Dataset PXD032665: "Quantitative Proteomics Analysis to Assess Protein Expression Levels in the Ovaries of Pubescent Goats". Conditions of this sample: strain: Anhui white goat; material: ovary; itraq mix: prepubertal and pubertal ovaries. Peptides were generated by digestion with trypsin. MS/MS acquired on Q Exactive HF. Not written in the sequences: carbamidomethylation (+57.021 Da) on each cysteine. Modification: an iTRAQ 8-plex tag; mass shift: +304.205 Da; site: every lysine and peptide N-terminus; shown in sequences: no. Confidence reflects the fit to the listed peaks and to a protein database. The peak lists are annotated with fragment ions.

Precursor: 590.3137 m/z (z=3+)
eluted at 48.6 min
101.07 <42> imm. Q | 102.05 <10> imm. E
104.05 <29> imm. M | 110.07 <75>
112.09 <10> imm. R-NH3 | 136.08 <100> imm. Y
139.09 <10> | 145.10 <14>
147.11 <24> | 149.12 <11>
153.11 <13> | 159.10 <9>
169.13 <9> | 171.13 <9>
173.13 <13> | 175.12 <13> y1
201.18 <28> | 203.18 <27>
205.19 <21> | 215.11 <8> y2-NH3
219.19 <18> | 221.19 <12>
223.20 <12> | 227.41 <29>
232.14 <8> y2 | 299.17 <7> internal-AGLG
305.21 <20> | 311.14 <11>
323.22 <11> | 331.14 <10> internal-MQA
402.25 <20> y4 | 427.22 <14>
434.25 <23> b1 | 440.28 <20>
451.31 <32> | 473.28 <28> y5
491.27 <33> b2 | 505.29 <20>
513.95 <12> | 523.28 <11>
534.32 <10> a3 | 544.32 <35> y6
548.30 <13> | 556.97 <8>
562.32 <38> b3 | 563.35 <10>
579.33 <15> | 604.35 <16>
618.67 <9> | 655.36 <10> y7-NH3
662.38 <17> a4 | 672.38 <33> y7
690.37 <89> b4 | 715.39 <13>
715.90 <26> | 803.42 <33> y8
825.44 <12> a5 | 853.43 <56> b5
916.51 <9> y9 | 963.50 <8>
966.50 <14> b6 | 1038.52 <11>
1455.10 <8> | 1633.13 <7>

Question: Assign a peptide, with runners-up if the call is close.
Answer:
* EGAQYLMQAAGLGR - confident